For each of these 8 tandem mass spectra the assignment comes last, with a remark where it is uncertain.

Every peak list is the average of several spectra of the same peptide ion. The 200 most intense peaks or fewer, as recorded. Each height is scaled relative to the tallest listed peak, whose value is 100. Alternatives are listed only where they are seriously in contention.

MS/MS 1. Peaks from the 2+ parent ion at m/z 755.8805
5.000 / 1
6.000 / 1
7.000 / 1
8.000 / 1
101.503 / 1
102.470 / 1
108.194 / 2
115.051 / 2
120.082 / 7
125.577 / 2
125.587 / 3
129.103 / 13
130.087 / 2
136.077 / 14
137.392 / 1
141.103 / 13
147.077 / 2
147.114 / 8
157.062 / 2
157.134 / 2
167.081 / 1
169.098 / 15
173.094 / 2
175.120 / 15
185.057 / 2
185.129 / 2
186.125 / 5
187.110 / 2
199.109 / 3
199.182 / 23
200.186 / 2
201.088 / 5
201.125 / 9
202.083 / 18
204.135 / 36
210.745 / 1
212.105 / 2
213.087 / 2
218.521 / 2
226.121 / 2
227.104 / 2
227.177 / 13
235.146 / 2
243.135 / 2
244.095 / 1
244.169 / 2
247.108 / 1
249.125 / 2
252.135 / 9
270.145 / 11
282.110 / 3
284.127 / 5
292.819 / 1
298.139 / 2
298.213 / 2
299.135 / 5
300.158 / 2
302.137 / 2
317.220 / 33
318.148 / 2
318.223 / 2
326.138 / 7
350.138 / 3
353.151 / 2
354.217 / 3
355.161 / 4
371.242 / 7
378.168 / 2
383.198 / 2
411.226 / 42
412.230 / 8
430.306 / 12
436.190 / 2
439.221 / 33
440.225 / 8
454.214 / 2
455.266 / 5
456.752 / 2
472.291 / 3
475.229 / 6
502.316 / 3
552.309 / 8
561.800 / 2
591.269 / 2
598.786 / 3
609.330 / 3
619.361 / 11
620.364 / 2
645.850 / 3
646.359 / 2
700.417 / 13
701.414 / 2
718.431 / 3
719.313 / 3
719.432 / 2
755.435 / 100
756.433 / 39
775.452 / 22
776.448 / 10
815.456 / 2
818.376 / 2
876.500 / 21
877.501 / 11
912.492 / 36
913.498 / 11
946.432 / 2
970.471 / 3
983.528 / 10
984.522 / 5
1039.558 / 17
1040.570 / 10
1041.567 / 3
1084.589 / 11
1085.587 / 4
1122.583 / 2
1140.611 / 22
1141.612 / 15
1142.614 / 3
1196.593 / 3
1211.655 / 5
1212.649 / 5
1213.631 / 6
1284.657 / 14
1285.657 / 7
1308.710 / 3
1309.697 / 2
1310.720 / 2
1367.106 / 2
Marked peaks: 175.120 -> y1 | 371.242 -> y3 | 472.291 -> y4 | 619.361 -> y5 | 718.431 -> y6 | 775.452 -> y7 | 876.500 -> y8 | 1039.558 -> y9 | 1140.611 -> y10 | 1211.655 -> y11 | 1308.710 -> y12 | 354.217 -> y3-NH3 | 455.266 -> y4-NH3 | 700.417 -> y6-H2O | 561.800 -> y10-H2O²⁺ | 645.850 -> y12-H2O²⁺ | 185.057 -> b2-H2O | 282.110 -> b3-H2O | 353.151 -> b4-H2O | 252.135 -> PAT-H2O internal | 270.145 -> PAT internal | 284.127 -> N[+0.9840]PA internal | 120.082 -> immonium F | 136.077 -> immonium Y | 620.364 -> y5+i | 646.359 -> y12-H2O²⁺+i | 701.414 -> y6-H2O+i | 719.432 -> y6+i | 776.448 -> y7+i | 877.501 -> y8+i | 1040.570 -> y9+i | 1041.567 -> y9+2i | 1141.612 -> y10+i | 1142.614 -> y10+2i | 1212.649 -> y11+i | 1309.697 -> y12+i | 1310.720 -> y12+2i
Matches:
1) SN[+0.9840]PATYTGVFTPVR (very strong)
Matched intensity: 29%
Order not shown by the fragments: S1-N2, P12-V13

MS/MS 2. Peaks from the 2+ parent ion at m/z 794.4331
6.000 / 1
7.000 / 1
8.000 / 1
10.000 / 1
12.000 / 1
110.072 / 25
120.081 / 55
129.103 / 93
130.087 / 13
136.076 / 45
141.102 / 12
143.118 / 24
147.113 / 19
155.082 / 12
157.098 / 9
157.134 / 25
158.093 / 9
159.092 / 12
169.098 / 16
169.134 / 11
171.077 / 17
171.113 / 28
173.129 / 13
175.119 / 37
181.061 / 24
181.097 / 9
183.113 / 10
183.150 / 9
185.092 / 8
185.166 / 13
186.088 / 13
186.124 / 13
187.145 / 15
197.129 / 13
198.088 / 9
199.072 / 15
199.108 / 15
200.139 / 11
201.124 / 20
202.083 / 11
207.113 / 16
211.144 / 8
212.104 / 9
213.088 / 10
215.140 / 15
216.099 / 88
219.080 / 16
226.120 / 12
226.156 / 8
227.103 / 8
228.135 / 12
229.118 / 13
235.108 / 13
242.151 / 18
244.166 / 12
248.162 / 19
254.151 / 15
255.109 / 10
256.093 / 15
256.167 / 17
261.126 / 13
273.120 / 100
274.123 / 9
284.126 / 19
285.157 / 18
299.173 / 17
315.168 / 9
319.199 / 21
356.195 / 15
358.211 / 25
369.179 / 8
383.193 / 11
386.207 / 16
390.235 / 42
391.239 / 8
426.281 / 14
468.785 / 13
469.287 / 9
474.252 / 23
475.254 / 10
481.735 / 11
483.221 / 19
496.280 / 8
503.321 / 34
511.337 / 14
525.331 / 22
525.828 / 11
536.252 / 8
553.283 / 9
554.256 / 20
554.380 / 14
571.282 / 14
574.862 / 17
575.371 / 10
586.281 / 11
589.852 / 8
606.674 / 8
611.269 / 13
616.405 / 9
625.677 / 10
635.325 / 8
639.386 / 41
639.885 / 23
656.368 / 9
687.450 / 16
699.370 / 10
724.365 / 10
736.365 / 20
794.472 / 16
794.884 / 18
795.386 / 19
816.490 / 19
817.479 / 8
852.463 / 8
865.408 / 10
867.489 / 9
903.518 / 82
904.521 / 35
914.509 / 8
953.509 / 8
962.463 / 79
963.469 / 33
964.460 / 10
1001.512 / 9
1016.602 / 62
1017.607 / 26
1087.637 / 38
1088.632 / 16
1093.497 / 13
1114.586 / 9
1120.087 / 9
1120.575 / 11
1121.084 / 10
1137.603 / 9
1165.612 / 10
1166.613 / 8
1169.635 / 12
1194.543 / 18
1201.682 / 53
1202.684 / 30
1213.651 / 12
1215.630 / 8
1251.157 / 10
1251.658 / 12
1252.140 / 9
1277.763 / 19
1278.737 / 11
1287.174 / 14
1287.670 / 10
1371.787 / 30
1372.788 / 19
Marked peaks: 147.113 -> y1 | 248.162 -> y2 | 319.199 -> y3 | 390.235 -> y4 | 503.321 -> y5 | 616.405 -> y6 | 687.450 -> y7 | 816.490 -> y8 | 903.518 -> y9 | 1016.602 -> y10 | 1087.637 -> y11 | 216.099 -> b2 | 273.120 -> b3 | 386.207 -> b4 | 129.103 -> y1-H2O | 130.087 -> y1-NH3 | 198.088 -> b2-H2O | 199.072 -> b2-NH3 | 255.109 -> b3-H2O | 256.093 -> b3-NH3 | 369.179 -> b4-NH3 | 483.221 -> b5-H2O | 554.256 -> b6-H2O | 358.211 -> a4 | 256.167 -> IAA internal | 299.173 -> QGL internal | 274.123 -> b3+i | 391.239 -> y4+i | 904.521 -> y9+i | 1017.607 -> y10+i | 1088.632 -> y11+i
Matches:
1) SQGLN[+0.9840]ALSEAIIAATK (very strong)
Matched intensity: 34%
Order not shown by the fragments: S1-Q2

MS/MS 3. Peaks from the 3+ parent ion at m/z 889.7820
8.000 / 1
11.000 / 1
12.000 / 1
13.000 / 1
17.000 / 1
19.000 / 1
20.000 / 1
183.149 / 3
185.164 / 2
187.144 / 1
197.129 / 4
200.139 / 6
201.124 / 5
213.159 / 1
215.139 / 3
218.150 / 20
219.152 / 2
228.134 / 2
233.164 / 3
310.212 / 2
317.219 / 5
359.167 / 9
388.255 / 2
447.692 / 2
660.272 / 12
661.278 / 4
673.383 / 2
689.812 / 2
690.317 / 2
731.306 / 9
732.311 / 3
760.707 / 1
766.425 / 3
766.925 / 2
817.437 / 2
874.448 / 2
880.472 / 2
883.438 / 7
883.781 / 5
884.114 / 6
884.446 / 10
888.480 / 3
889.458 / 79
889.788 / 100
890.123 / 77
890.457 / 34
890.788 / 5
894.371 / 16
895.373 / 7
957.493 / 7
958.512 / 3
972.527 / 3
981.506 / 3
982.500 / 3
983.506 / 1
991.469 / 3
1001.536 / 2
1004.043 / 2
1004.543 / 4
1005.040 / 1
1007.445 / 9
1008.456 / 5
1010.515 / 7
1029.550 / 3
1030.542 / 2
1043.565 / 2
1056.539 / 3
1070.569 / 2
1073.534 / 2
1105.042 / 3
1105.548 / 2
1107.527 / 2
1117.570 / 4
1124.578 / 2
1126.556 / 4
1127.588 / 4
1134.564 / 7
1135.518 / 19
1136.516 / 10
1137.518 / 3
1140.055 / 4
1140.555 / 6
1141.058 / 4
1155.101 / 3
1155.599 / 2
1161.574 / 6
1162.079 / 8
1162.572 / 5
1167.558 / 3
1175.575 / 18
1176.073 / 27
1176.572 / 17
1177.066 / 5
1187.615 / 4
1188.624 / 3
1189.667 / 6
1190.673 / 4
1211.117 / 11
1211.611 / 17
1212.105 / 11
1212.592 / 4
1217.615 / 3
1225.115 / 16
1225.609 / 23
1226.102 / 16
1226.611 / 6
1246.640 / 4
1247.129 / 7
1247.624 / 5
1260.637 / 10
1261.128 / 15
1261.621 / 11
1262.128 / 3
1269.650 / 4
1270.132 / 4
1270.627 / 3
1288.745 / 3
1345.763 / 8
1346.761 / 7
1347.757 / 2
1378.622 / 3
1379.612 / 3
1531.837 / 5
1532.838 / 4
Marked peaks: 218.150 -> y2 | 317.219 -> y3 | 388.255 -> y4 | 1004.543 -> y18²⁺ | 1155.101 -> y20²⁺ | 359.167 -> b3 | 660.272 -> b5 | 731.306 -> b6 | 894.371 -> b7 | 447.692 -> b7²⁺ | 1007.445 -> b8 | 1135.518 -> b9 | 1378.622 -> b11 | 689.812 -> b11²⁺ | 1105.042 -> b18²⁺ | 1140.555 -> b19²⁺ | 200.139 -> y2-H2O | 201.124 -> y2-NH3 | 1167.558 -> b20-NH3²⁺ | 1107.527 -> a9 | 889.788 -> p³⁺ | 219.152 -> y2+i | 661.278 -> b5+i | 690.317 -> b11²⁺+i | 732.311 -> b6+i | 890.123 -> p³⁺+i | 890.457 -> p³⁺+2i | 890.788 -> p³⁺+3i | 895.373 -> b7+i | 1005.040 -> y18²⁺+i | 1008.456 -> b8+i | 1105.548 -> b18²⁺+i | 1136.516 -> b9+i | 1137.518 -> b9+2i | 1141.058 -> b19²⁺+i | 1155.599 -> y20²⁺+i | 1379.612 -> b11+i
Matches:
1) RSDWDAYLQWGVEAFRIN[+0.9840]AAVAK (moderate)
2) RSDWDAYLQ[+0.9840]WGVEAFRINAAVAK (very weak)

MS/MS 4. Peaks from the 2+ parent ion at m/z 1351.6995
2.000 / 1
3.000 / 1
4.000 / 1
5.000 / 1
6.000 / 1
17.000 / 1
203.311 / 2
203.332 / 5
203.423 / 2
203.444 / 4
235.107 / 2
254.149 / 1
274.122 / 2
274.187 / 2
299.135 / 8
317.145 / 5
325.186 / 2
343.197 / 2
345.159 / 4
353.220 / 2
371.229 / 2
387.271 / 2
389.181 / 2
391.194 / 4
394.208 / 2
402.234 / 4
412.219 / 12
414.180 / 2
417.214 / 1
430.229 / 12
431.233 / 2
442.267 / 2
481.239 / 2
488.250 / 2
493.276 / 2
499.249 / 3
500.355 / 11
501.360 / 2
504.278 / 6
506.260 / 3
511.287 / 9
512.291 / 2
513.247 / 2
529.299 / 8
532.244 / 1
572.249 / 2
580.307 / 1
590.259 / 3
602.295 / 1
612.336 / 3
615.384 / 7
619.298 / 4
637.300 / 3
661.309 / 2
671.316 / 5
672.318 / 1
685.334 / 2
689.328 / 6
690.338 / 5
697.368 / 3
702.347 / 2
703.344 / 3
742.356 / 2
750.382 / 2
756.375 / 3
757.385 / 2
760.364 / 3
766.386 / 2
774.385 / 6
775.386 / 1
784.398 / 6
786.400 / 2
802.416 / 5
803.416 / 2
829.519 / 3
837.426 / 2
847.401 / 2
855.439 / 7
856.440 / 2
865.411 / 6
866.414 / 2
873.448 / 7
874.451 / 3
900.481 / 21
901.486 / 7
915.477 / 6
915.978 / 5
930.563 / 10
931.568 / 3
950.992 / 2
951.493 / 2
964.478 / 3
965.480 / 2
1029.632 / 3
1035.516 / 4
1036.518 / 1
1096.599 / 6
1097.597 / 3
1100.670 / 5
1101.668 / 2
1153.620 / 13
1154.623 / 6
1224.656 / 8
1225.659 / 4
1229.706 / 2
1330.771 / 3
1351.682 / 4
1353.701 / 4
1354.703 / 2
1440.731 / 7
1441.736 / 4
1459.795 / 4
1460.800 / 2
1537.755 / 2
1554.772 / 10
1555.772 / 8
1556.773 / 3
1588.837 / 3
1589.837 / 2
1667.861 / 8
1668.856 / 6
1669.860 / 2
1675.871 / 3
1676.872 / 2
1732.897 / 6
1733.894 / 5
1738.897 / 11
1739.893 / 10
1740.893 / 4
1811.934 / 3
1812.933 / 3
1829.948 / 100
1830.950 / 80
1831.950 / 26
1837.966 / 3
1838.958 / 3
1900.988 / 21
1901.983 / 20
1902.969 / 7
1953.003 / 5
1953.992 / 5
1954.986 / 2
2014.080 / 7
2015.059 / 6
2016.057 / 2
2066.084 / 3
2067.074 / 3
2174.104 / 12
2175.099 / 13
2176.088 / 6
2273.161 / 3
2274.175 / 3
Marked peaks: 274.187 -> y2 | 387.271 -> y3 | 500.355 -> y4 | 615.384 -> y5 | 829.519 -> y7 | 930.563 -> y8 | 1029.632 -> y9 | 1100.670 -> y10 | 1229.706 -> y11 | 1330.771 -> y12 | 1459.795 -> y13 | 1588.837 -> y14 | 1675.871 -> y15 | 1732.897 -> y16 | 1829.948 -> y17 | 915.477 -> y17²⁺ | 1900.988 -> y18 | 950.992 -> y18²⁺ | 2014.080 -> y19 | 2174.104 -> y20 | 2273.161 -> y21 | 317.145 -> b4 | 430.229 -> b5 | 529.299 -> b6 | 689.328 -> b7 | 802.416 -> b8 | 873.448 -> b9 | 786.400 -> y14-NH3²⁺ | 1811.934 -> y17-H2O | 299.135 -> b4-H2O | 412.219 -> b5-H2O | 511.287 -> b6-H2O | 671.316 -> b7-H2O | 784.398 -> b8-H2O | 855.439 -> b9-H2O | 402.234 -> a5 | 1351.682 -> p²⁺ | 274.122 -> C[+57.0215]L internal | 343.197 -> ASAL internal | 345.159 -> C[+57.0215]LA internal | 371.229 -> SALV internal | 431.233 -> b5+i | 501.360 -> y4+i | 512.291 -> b6-H2O+i | 672.318 -> b7-H2O+i | 690.338 -> b7+i | 803.416 -> b8+i | 856.440 -> b9-H2O+i | 874.451 -> b9+i | 915.978 -> y17²⁺+i | 931.568 -> y8+i | 951.493 -> y18²⁺+i | 1101.668 -> y10+i | 1460.800 -> y13+i | 1589.837 -> y14+i | 1676.872 -> y15+i | 1733.894 -> y16+i | 1812.933 -> y17-H2O+i | 1830.950 -> y17+i | 1831.950 -> y17+2i | 1901.983 -> y18+i | 1902.969 -> y18+2i | 2015.059 -> y19+i | 2016.057 -> y19+2i | 2175.099 -> y20+i | 2176.088 -> y20+2i | 2274.175 -> y21+i
Matches:
1) SASALVC[+57.0215]LAPGSEETEAVTTIDLLVR (very strong)
Matched intensity: 64%
Order not shown by the fragments: S1-A4, T20-I21, V25-R26

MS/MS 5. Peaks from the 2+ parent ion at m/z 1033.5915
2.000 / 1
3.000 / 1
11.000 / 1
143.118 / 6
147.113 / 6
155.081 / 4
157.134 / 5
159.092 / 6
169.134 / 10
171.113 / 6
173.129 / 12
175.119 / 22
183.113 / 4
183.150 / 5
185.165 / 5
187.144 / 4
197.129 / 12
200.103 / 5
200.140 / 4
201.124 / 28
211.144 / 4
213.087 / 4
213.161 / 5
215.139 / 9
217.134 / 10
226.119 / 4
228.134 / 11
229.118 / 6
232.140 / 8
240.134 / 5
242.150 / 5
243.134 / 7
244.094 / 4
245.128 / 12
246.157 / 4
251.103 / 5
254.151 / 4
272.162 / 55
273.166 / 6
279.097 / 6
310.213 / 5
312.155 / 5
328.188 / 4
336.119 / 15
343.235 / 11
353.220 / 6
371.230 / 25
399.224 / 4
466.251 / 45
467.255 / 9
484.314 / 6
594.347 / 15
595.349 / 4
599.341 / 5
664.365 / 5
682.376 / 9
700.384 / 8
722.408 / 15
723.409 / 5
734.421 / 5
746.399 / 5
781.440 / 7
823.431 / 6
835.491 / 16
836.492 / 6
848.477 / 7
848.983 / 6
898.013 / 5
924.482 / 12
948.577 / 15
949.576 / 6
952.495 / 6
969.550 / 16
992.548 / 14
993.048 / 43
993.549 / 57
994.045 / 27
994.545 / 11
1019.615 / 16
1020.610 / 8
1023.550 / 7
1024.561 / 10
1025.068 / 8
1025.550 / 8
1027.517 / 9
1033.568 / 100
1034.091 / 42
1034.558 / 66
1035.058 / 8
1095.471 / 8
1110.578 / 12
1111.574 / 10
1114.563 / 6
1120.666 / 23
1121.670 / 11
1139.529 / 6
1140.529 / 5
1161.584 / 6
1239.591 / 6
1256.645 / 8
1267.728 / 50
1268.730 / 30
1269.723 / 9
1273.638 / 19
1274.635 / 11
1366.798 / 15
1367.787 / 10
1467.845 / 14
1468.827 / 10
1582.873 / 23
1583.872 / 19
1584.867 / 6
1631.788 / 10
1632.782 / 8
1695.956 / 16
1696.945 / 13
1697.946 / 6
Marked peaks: 175.119 -> y1 | 232.140 -> y2 | 466.251 -> y4 | 594.347 -> y5 | 722.408 -> y6 | 835.491 -> y7 | 948.577 -> y8 | 1019.615 -> y9 | 1120.666 -> y10 | 1267.728 -> y11 | 1366.798 -> y12 | 1467.845 -> y13 | 734.421 -> y13²⁺ | 1582.873 -> y14 | 1695.956 -> y15 | 848.477 -> y15²⁺ | 898.013 -> y16²⁺ | 201.124 -> b2 | 272.162 -> b3 | 371.230 -> b4 | 484.314 -> b5 | 599.341 -> b6 | 700.384 -> b7 | 183.113 -> b2-H2O | 254.151 -> b3-H2O | 353.220 -> b4-H2O | 682.376 -> b7-H2O | 781.440 -> b8-H2O | 173.129 -> a2 | 343.235 -> a4 | 143.118 -> AV-CO internal | 171.113 -> AV internal | 185.165 -> VL-CO internal | 213.161 -> VL internal | 229.118 -> LD internal | 242.150 -> LQ internal | 328.188 -> VLD internal | 399.224 -> AVLD internal | 273.166 -> b3+i | 467.255 -> y4+i | 595.349 -> y5+i | 723.409 -> y6+i | 836.492 -> y7+i | 848.983 -> y15²⁺+i | 949.576 -> y8+i | 1020.610 -> y9+i | 1121.670 -> y10+i | 1268.730 -> y11+i | 1269.723 -> y11+2i | 1367.787 -> y12+i | 1468.827 -> y13+i | 1583.872 -> y14+i | 1584.867 -> y14+2i | 1696.945 -> y15+i | 1697.946 -> y15+2i
Matches:
1) SLAVLDTVFTALLQKPHGR (very strong)
Matched intensity: 48%
Order not shown by the fragments: S1-L2, P16-H17

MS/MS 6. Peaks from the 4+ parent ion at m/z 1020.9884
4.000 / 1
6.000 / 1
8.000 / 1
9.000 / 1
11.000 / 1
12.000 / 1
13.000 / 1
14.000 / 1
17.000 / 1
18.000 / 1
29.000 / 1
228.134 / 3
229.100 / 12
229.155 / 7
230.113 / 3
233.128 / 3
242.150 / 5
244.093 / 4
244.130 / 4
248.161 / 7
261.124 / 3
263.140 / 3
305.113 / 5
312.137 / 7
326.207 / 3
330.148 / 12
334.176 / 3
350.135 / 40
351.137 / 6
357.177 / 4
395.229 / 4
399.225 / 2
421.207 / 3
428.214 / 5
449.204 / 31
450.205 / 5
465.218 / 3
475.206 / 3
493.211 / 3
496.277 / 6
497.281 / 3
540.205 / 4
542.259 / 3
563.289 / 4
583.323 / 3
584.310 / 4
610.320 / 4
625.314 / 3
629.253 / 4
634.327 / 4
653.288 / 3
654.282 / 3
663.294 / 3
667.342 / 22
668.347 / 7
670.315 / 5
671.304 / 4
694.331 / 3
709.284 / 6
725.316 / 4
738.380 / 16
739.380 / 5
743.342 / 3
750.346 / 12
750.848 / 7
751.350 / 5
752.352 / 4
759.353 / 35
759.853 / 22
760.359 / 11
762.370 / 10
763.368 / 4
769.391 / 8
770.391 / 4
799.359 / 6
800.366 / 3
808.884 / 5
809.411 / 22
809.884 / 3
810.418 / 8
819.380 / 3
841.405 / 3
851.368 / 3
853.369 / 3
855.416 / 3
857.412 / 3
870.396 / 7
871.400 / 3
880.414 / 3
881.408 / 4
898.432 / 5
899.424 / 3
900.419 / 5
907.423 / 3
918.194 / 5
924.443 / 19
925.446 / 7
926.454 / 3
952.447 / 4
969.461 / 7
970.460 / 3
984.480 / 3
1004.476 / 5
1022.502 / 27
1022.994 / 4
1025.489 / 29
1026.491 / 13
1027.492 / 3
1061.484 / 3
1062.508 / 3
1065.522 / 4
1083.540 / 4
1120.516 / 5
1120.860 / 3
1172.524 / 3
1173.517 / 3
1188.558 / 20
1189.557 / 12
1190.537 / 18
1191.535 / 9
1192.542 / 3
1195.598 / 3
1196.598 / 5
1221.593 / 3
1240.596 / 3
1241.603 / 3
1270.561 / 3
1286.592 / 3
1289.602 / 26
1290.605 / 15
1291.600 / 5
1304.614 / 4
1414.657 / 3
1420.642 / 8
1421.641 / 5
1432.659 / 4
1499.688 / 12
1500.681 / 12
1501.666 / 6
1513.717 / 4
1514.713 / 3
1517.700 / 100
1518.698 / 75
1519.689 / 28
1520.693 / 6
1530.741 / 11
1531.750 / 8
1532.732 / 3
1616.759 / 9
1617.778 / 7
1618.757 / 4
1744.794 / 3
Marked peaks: 248.161 -> y2 | 395.229 -> y3 | 496.277 -> y4 | 610.320 -> y5 | 667.342 -> y6 | 334.176 -> y6²⁺ | 738.380 -> y7 | 809.411 -> y8 | 924.443 -> y9 | 1025.489 -> y10 | 1188.558 -> y11 | 1289.602 -> y12 | 1420.642 -> y13 | 1517.700 -> y14 | 759.353 -> y14²⁺ | 1616.759 -> y15 | 808.884 -> y15²⁺ | 898.432 -> b15²⁺ | 855.416 -> b22³⁺ | 907.423 -> y9-NH3 | 1499.688 -> y14-H2O | 750.346 -> y14-H2O²⁺ | 228.134 -> QV internal | 229.100 -> PM internal | 242.150 -> LQ internal | 244.093 -> NE internal | 244.130 -> KD internal | 263.140 -> YV internal | 312.137 -> PMT-H2O internal | 330.148 -> PMT internal | 350.135 -> DAY internal | 357.177 -> NEL internal | 449.204 -> DAYV internal | 493.211 -> PMTY internal | 709.284 -> PMTYTD internal | 351.137 -> DAY internal+i | 450.205 -> DAYV internal+i | 497.281 -> y4+i | 668.347 -> y6+i | 739.380 -> y7+i | 750.848 -> y14-H2O²⁺+i | 751.350 -> y14-H2O²⁺+2i | 759.853 -> y14²⁺+i | 760.359 -> y14²⁺+2i | 810.418 -> y8+i | 925.446 -> y9+i | 926.454 -> y9+2i | 1026.491 -> y10+i | 1027.492 -> y10+2i | 1189.557 -> y11+i | 1290.605 -> y12+i | 1291.600 -> y12+2i | 1421.641 -> y13+i | 1500.681 -> y14-H2O+i | 1501.666 -> y14-H2O+2i | 1518.698 -> y14+i | 1519.689 -> y14+2i | 1520.693 -> y14+3i | 1617.778 -> y15+i | 1618.757 -> y15+2i
Matches:
1) RPM[+15.9949]YNVEKDAYVLAEGQNELQVPMTYTDAAGNTFTK (strong)
Matched intensity: 69%
Order not shown by the fragments: R1-E15, G16-Q21, T35-K36

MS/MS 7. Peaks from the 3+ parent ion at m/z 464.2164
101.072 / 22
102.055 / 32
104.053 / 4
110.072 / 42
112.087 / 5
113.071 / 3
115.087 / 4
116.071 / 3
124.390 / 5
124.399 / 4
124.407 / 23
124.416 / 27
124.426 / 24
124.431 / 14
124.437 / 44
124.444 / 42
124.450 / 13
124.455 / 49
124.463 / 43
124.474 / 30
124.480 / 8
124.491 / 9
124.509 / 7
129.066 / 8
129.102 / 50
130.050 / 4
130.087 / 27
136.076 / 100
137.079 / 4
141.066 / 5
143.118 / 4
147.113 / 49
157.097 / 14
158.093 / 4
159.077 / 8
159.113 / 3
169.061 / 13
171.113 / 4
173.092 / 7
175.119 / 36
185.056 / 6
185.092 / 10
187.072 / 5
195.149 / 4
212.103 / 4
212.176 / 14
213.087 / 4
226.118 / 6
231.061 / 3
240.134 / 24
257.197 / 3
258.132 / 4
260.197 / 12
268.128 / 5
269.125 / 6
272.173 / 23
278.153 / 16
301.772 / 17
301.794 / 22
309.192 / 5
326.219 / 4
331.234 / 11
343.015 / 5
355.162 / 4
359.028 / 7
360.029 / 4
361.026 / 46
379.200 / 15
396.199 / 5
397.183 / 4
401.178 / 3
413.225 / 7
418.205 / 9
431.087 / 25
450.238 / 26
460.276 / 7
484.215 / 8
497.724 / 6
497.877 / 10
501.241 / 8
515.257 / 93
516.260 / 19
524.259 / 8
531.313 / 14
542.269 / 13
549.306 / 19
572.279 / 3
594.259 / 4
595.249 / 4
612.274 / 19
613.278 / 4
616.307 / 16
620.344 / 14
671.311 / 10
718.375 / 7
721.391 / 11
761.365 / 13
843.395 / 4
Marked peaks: 175.119 -> y1 | 418.205 -> y3 | 515.257 -> y4 | 258.132 -> y4²⁺ | 616.307 -> y5 | 185.092 -> b2 | 484.215 -> b5 | 612.274 -> b6 | 158.093 -> y1-NH3 | 401.178 -> y3-NH3 | 761.365 -> y6-H2O | 594.259 -> b6-H2O | 595.249 -> b6-NH3 | 157.097 -> a2 | 269.125 -> PNG internal | 397.183 -> PNGQ internal | 101.072 -> immonium Q | 112.087 -> immonium R-NH3 | 136.076 -> immonium Y | 137.079 -> immonium Y+i | 516.260 -> y4+i | 613.278 -> b6+i
Matches:
1) SPNGQQYTPQDR (very strong)
Matched intensity: 27%
Order not shown by the fragments: S1-P2, N3-Q5, Q10-D11

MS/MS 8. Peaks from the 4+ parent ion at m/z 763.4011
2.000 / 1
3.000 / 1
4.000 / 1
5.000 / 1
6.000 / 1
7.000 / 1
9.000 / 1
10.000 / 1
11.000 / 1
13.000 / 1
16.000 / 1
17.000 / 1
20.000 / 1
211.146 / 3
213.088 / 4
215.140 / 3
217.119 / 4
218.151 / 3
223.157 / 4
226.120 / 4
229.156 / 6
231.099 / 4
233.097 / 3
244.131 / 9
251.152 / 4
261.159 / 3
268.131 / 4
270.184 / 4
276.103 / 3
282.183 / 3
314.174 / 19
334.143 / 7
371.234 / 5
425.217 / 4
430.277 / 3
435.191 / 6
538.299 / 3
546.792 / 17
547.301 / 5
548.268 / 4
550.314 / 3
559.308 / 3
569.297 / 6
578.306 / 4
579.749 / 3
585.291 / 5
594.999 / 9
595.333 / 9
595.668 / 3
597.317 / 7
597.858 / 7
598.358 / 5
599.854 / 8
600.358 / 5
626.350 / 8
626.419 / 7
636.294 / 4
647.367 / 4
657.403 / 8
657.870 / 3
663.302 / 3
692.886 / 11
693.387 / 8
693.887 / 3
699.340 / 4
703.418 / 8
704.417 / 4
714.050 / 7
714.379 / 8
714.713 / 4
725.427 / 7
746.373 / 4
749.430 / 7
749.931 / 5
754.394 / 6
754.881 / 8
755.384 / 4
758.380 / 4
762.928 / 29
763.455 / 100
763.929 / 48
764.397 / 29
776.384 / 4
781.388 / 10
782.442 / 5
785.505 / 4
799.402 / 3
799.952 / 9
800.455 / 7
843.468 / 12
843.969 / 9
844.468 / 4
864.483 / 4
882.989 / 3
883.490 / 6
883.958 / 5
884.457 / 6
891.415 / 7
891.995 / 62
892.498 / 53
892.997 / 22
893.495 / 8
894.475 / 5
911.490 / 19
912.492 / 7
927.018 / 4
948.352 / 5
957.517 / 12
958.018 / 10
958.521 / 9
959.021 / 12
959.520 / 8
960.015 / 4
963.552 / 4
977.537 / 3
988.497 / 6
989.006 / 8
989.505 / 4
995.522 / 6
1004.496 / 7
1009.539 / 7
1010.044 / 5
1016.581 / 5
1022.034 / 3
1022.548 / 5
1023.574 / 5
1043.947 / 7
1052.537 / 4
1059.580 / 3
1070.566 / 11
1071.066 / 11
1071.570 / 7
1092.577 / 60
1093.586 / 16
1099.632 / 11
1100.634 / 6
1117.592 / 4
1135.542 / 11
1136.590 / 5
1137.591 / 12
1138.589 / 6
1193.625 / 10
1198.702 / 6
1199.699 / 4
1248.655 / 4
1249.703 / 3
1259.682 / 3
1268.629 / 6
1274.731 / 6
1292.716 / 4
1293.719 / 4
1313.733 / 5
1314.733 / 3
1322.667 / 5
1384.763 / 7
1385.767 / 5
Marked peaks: 657.403 -> y6 | 785.505 -> y7 | 1099.632 -> y10 | 550.314 -> y10²⁺ | 1198.702 -> y11 | 599.854 -> y11²⁺ | 1313.733 -> y12 | 1384.763 -> y13 | 692.886 -> y13²⁺ | 749.430 -> y14²⁺ | 799.952 -> y15²⁺ | 843.468 -> y16²⁺ | 891.995 -> y17²⁺ | 594.999 -> y17³⁺ | 957.517 -> y18²⁺ | 1022.034 -> y19²⁺ | 1070.566 -> y20²⁺ | 714.050 -> y20³⁺ | 626.350 -> b6 | 725.427 -> b7 | 782.442 -> b8 | 911.490 -> b9 | 1137.591 -> b11 | 569.297 -> b11²⁺ | 1268.629 -> b12 | 882.989 -> y17-H2O²⁺ | 883.490 -> y17-NH3²⁺ | 598.358 -> a6 | 270.184 -> IVG internal | 282.183 -> PAI internal | 585.291 -> PSTIAD internal | 595.333 -> y17³⁺+i | 595.668 -> y17³⁺+2i | 600.358 -> y11²⁺+i | 693.387 -> y13²⁺+i | 693.887 -> y13²⁺+2i | 714.379 -> y20³⁺+i | 714.713 -> y20³⁺+2i | 749.931 -> y14²⁺+i | 800.455 -> y15²⁺+i | 843.969 -> y16²⁺+i | 844.468 -> y16²⁺+2i | 892.498 -> y17²⁺+i | 892.997 -> y17²⁺+2i | 893.495 -> y17²⁺+3i | 912.492 -> b9+i | 958.018 -> y18²⁺+i | 958.521 -> y18²⁺+2i | 959.021 -> y18²⁺+3i | 1022.548 -> y19²⁺+i | 1071.066 -> y20²⁺+i | 1071.570 -> y20²⁺+2i | 1100.634 -> y10+i | 1138.589 -> b11+i | 1199.699 -> y11+i | 1314.733 -> y12+i | 1385.767 -> y13+i
Matches:
1) SEKPAIVGEPEMPSTIADVGQEKGALLQR (very strong)
Matched intensity: 43%
Order not shown by the fragments: S1-I6, G20-E22, G24-R29

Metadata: The sample derives from Escherichia coli. Precursor fragmentation: HCD.